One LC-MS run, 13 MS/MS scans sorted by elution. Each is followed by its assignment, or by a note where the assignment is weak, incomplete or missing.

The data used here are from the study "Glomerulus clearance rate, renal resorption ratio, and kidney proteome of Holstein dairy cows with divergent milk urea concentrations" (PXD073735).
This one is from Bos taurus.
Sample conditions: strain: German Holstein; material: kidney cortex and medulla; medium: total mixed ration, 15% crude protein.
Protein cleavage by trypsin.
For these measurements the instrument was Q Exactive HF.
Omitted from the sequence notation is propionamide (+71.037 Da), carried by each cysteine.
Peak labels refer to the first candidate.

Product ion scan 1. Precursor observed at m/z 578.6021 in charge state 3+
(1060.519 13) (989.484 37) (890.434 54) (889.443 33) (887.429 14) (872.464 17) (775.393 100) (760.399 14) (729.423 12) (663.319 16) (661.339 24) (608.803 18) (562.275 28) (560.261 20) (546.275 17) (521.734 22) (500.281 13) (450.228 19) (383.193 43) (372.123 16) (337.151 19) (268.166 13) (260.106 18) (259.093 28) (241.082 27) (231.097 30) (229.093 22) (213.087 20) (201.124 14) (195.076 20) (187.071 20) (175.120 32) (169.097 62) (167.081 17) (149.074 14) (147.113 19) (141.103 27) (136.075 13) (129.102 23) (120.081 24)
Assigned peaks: y1 (175.120) | y4 (562.275) | y5 (661.339) | y6 (760.399) | y7 (889.443) | y10(2+) (608.803) | b2 (259.093) | b2-H2O (241.082) | b3-H2O (372.123) | a2 (231.097) | imm. Y (136.075)
Best candidate: EEMQNNVEVVH(+15.99)AYR
Chance of being right: 0.70

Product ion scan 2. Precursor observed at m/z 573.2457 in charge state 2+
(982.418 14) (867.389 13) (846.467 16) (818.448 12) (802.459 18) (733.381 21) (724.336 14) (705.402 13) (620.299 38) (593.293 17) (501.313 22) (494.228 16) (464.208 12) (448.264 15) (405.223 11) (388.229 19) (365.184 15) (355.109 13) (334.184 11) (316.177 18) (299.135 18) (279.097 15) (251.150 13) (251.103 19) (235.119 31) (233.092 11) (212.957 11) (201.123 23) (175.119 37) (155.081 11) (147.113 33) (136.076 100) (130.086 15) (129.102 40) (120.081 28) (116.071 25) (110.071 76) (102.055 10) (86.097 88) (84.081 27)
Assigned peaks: y1 (147.113) | y3 (365.184) | y4 (494.228) | y5 (593.293) | y6 (724.336) | y7 (867.389) | y8 (982.418) | b2 (279.097) | y1-H2O (129.102) | y1-NH3 (130.086) | a2 (251.103) | imm. K-NH3 (84.081) | imm. E (102.055) | imm. Y (136.076)
Best candidate: YDE(+14.02)MVESMK
Chance of being right: 0.90

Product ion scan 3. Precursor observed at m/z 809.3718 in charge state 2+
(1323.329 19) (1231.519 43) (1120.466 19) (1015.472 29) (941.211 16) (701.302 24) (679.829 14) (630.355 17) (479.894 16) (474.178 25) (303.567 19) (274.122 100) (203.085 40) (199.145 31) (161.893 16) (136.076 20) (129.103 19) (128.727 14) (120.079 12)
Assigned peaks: y4 (474.178) | y6 (701.302) | y9 (1015.472) | y11 (1231.519) | b2 (203.085) | b3 (274.122)
Best candidate: MAAISESNINLCGSH
Chance of being right: 0.90

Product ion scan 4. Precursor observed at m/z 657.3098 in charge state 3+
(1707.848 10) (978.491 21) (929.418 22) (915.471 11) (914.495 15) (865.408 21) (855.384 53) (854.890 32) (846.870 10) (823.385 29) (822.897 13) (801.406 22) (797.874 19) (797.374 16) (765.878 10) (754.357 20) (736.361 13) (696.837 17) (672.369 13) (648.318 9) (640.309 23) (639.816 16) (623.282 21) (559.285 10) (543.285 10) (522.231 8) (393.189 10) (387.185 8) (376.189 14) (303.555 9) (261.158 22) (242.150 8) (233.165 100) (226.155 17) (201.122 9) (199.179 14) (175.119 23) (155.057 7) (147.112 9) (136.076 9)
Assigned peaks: y1 (175.119) | y3 (393.189) | y4 (522.231) | y5 (623.282) | y6 (736.361) | y7 (865.408) | y8 (978.491) | y11(2+) (639.816) | y12(2+) (696.837) | y13(2+) (754.357) | y14(2+) (797.874) | y15(2+) (855.384) | b2 (261.158) | b3 (376.189) | y5-CH4SO (559.285) | y6-CH4SO (672.369) | y7-CH4SO (801.406) | y8-CH4SO (914.495) | y15-CH4SO(2+) (823.385) | y15-NH3(2+) (846.870) | a2 (233.165)
Best candidate: LFDSN(+0.98)NDGKLELTEM(+15.99)AR
Chance of being right: 0.85
Other possibilities: LFDSNN(+0.98)DGKLELTEM(+15.99)AR (0.15)
The doubt is over which residue is modified.

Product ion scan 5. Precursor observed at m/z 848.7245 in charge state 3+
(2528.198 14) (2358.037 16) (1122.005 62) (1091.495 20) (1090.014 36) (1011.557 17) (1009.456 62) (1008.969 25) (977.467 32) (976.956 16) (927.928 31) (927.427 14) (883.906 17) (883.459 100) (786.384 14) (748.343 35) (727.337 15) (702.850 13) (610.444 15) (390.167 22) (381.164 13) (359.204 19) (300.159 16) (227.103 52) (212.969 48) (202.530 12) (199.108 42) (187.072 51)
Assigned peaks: y3 (359.204) | y8 (883.459) | y9 (1011.557) | y15(2+) (883.906) | y16(2+) (927.427) | y17(2+) (1008.969) | y19(2+) (1122.005) | y19(3+) (748.343) | b2 (187.072) | b3 (300.159) | y17-CH4SO(2+) (976.956) | y19-CH4SO(2+) (1090.014) | internal PEY (390.167) | y16(2+) M+1 (927.928)
Best candidate: DALPEYSTFDM(+15.99)NMKPVAQEPSR isolated at M+2
Chance of being right: 0.50
Other possibilities: DALPEYSTFDMNM(+15.99)KPVAQEPSR isolated at M+2 (0.40)
The doubt is over which residue is modified.

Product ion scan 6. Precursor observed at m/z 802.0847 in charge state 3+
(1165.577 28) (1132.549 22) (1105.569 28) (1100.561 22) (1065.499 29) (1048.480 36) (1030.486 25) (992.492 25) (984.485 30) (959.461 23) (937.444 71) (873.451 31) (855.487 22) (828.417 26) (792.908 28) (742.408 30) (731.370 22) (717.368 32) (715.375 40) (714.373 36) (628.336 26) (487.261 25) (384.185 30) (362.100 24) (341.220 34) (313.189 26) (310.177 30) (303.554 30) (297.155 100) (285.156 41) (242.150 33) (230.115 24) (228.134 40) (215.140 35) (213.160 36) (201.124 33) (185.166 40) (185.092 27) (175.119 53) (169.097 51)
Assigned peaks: y2 (310.177) | y5 (717.368) | y7 (937.444) | y8 (1065.499) | b2 (213.160) | b3 (341.220) | b7 (742.408) | b8 (855.487) | y7-CH4SO (873.451) | y8-NH3 (1048.480) | a2 (185.166) | internal VQG (285.156) | internal PAQ (297.155) | internal LQA (313.189) | internal SPAQ (384.185)
Best candidate: VLQATTQISPAQVQGYFM(+15.99)LYK isolated at M+2
Chance of being right: 0.70
Other possibilities: VLQATTQISPAQ(+0.98)VQGYFM(+15.99)LYK isolated at M+1 (0.20)
Either deamidation, or the instrument picked a heavier isotope.

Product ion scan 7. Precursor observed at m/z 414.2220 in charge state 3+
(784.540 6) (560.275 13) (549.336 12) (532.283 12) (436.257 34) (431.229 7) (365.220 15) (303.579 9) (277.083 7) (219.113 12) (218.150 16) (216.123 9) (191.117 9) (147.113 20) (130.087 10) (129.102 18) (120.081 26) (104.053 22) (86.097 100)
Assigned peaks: y1 (147.113) | y2 (218.150) | y3 (365.220) | y4 (436.257) | y5 (549.336) | b4 (431.229) | b5 (560.275) | y1-H2O (129.102) | y1-NH3 (130.087) | a5 (532.283) | internal AF-CO (191.117) | internal AF (219.113) | imm. L/I (86.097) | imm. M (104.053) | imm. F (120.081)
Best candidate: LGLM(+15.99)EMIAFAK isolated at M+1
Chance of being right: 0.85
Other possibilities: LGLMEM(+15.99)IAFAK isolated at M+1 (0.10)
The doubt is over which residue is modified.

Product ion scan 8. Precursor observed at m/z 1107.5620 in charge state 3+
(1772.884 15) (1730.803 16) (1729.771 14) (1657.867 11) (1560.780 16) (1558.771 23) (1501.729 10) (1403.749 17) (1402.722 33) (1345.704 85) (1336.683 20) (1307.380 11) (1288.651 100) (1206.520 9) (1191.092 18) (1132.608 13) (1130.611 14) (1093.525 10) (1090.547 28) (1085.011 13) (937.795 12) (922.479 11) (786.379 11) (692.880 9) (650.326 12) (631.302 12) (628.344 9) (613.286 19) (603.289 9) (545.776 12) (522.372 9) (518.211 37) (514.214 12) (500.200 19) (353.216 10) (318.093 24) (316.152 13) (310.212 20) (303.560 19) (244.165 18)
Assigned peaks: y5 (650.326) | y9 (1090.547) | y9(2+) (545.776) | y11 (1288.651) | y14 (1558.771) | y15 (1657.867) | y16 (1772.884) | y20(2+) (1085.011) | y22(2+) (1191.092) | y25(2+) (1345.704) | y29(2+) (1560.780) | b3 (316.152) | b5 (518.211) | b6 (631.302) | y25-H2O(2+) (1336.683) | b5-H2O (500.200) | b6-H2O (613.286) | b9-H2O (922.479) | internal PLV (310.212) | internal DSD (318.093)
Best candidate: TVDSDIPLVLVSGN(+0.98)HDVGNVPTPETIAEFQR
Chance of being right: 0.80

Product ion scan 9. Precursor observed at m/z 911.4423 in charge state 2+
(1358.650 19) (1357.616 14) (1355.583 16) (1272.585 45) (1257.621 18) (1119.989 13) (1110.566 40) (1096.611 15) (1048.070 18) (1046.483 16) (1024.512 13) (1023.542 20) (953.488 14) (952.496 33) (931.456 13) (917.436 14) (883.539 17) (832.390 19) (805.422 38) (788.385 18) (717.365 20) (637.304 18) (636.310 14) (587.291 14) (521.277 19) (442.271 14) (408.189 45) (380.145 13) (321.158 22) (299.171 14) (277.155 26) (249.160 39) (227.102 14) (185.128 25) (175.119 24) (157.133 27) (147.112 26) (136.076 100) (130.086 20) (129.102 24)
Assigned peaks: y1 (147.112) | y2 (321.158) | y3 (408.189) | y4 (521.277) | y7 (805.422) | y8 (952.496) | y9 (1023.542) | y10 (1110.566) | y11 (1257.621) | b2 (185.128) | y1-H2O (129.102) | y1-NH3 (130.086) | y7-NH3 (788.385) | a2 (157.133) | internal LY-CO (249.160) | internal LY (277.155) | internal YDT (380.145) | imm. Y (136.076)
Best candidate: ALYDTFSAFGNILSCK isolated at M+1
Chance of being right: 0.75

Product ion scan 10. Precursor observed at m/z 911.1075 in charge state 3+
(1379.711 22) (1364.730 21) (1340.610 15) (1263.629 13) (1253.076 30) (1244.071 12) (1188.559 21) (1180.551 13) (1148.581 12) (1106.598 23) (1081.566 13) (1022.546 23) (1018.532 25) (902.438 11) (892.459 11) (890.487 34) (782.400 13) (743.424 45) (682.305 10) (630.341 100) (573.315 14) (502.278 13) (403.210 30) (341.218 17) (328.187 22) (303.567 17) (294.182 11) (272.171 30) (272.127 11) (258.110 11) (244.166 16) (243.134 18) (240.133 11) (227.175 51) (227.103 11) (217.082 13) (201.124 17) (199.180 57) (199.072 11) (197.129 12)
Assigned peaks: y2 (272.171) | y3 (403.210) | y4 (502.278) | y5 (573.315) | y6 (630.341) | y7 (743.424) | y8 (890.487) | y9 (1018.532) | y15(2+) (902.438) | y20(2+) (1188.559) | y21(2+) (1253.076) | b2 (227.175) | y4-NH3(2+) (243.134) | y21-H2O(2+) (1244.071) | a2 (199.180) | internal ES-H2O (199.072) | internal SL (201.124) | internal ES (217.082) | internal QE (258.110) | internal LGAV (341.218)
Best candidate: LLESLQEN(+0.98)HFQEDEQFLGAVMPR
Chance of being right: 0.65
Other possibilities: LLESLQ(+0.98)ENHFQEDEQFLGAVMPR (0.20); LLESLQENHFQEDEQ(+0.98)FLGAVMPR (0.05)
The doubt is over which residue is modified.

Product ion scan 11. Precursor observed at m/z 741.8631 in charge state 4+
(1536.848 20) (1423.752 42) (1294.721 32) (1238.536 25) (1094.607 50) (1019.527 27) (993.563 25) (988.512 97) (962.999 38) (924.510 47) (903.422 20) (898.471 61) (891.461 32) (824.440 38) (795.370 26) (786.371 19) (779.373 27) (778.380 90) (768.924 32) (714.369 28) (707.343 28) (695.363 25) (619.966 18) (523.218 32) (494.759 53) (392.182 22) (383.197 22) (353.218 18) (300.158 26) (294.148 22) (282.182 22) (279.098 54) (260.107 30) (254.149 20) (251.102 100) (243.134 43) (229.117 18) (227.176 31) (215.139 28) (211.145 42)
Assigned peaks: y2 (294.148) | y6 (707.343) | y7 (778.380) | y8 (891.461) | y9 (988.512) | y9(2+) (494.759) | b2 (279.098) | b3 (392.182) | b4 (523.218) | b10 (1238.536) | b15(2+) (903.422) | y9-CH4SO (924.510) | a2 (251.102) | internal LP (211.145) | internal GPV (254.149) | internal PIA (282.182) | internal PIAA (353.218)
Best candidate: DYLMSTHFWGPVANWGLPIAAINDM(+15.99)K isolated at M+1
Chance of being right: 0.90

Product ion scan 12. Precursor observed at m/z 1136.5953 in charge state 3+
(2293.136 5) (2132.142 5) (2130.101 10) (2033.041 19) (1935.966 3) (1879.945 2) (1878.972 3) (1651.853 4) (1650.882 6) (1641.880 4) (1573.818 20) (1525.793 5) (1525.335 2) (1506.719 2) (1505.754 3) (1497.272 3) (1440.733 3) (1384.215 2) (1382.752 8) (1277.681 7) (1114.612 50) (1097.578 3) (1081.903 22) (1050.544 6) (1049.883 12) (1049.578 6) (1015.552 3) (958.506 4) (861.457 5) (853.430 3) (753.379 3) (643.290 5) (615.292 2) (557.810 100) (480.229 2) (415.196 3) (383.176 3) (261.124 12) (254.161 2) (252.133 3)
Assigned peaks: y7 (861.457) | y9 (1114.612) | y9(2+) (557.810) | y12 (1505.754) | y12(2+) (753.379) | y22(2+) (1277.681) | y24(2+) (1382.752) | y28(2+) (1573.818) | y29(3+) (1081.903) | b2 (261.124) | b4 (415.196) | b6 (643.290) | b8 (853.430) | b21 (2293.136) | y9-NH3 (1097.578) | a6 (615.292) | internal PPG (252.133) | internal PR (254.161) | internal PGPM (383.176) | internal PPGPM (480.229)
Best candidate: YPPGPMPLPVLGNLLQVDFEDPRPSFNQLR isolated at M+1
Chance of being right: 0.60

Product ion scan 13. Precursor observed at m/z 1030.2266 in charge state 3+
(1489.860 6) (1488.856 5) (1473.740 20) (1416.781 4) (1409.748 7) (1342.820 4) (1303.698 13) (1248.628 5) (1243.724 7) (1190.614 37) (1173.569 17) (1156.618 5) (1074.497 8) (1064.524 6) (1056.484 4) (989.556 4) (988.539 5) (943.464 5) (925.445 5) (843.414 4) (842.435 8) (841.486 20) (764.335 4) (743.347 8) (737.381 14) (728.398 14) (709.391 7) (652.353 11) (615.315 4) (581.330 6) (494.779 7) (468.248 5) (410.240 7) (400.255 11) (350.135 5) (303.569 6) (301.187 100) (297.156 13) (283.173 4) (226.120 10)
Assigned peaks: y3 (301.187) | y4 (400.255) | y10 (1064.524) | y12 (1248.628) | y14 (1473.740) | y14(2+) (737.381) | b6 (615.315) | b7 (728.398) | b8 (841.486) | b9 (988.539) | b11 (1190.614) | b12 (1303.698) | b13 (1416.781) | y8-H2O (842.435) | y8-NH3 (843.414) | y14-CH4SO (1409.748) | internal PQ (226.120) | internal PQA (297.156) | internal FSD (350.135) | internal PQAL (410.240) | internal PLDAA (468.248) | internal PLDAAI (581.330)
Best candidate: FPLDAAIIFSDILVVPQALGM(+15.99)EVTMVPGK isolated at M+1
Chance of being right: 0.60
Other possibilities: FPLDAAIIFSDILVVPQALGMEVTM(+15.99)VPGK isolated at M+1 (0.25)
The doubt is over which residue is modified.